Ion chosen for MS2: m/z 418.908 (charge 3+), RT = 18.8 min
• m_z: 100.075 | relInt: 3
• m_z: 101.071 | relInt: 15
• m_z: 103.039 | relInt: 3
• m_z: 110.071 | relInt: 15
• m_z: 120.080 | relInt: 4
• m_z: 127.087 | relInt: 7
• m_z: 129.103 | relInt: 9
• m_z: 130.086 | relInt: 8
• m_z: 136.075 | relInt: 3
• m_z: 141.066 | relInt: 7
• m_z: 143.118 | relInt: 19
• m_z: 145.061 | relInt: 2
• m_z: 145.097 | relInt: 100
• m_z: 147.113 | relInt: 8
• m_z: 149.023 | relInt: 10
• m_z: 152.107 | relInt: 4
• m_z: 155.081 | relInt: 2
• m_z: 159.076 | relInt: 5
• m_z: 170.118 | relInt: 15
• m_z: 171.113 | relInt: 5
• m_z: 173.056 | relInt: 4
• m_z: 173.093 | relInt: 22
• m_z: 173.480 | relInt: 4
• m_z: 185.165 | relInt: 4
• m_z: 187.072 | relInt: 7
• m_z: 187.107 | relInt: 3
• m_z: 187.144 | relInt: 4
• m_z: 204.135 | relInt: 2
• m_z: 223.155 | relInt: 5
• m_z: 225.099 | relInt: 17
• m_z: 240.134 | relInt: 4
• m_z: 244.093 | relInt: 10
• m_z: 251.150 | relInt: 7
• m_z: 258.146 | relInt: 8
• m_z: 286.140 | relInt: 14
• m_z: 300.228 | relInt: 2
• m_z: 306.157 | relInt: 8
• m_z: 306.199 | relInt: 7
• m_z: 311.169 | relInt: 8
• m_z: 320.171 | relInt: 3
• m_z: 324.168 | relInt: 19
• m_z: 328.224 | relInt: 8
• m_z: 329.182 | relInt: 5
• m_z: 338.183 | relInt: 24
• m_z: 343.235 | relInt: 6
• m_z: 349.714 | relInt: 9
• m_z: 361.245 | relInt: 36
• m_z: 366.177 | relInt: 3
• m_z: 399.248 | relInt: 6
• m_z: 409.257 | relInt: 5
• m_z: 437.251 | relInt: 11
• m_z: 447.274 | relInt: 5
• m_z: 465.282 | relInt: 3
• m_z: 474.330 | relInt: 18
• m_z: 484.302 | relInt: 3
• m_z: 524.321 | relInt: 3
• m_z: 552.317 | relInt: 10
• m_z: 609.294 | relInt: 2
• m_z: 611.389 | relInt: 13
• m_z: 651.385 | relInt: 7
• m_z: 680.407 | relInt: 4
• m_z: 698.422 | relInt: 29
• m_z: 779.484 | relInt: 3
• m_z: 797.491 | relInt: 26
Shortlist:
  TADGIVSHLK[hydroxyisobutyryl]K: probable, 90%
Mods: hydroxyisobutyrylation on K10 | Molecular formula: C55H95N15O18 | Calculated mass: 1253.6980 Da | Cleavages seen: 8 of 10 | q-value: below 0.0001 | From protein: Protein disulfide-isomerase A3 (Pdia3, P27773) | Position in protein: 120-130 | Organism: Mus musculus | Neutral mass: 1253.702 Da | Order not fixed by the main ion series: T1-A2, G4-I5
Annotated peaks:
mz,ion
145.097,a2
361.245,y2
698.422,y5
797.491,y6
338.183,internal-SHL
173.093,b2
324.168,internal-VSH
143.118,internal-GI-CO
474.330,y3
225.099,internal-SH
110.071,immonium H
286.140,internal-DGI
611.389,y4
437.251,internal-IVSH
552.317,internal-SHLK[hydroxyisobutyryl]
244.093,internal-ADG
349.714,y5 2+
129.103,y1-H2O
130.086,y1-NH3
306.157,internal-VSH-H2O
147.113,y1
328.224,internal-LK[hydroxyisobutyryl]
306.199,y4 2+
187.072,internal-AD
251.150,internal-HL
343.235,y2-H2O
399.248,y6 2+
447.274,y7-NH3 2+
171.113,internal-GI
159.076,internal-AD-CO
223.155,internal-HL-CO
173.056,internal-DG
680.407,y5-H2O
465.282,internal-HLK[hydroxyisobutyryl]
779.484,y6-H2O
320.171,internal-SHL-H2O
187.107,internal-VS
484.302,y8 2+
300.228,internal-LK[hydroxyisobutyryl]-CO
145.061,internal-DG-CO
155.081,b2-H2O

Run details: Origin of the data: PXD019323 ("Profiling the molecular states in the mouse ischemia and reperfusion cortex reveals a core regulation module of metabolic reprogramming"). The sample originates from Mus musculus. Proteins were proteolysed with trypsin. The spectra come from Q Exactive Plus, and fragmentation was by HCD.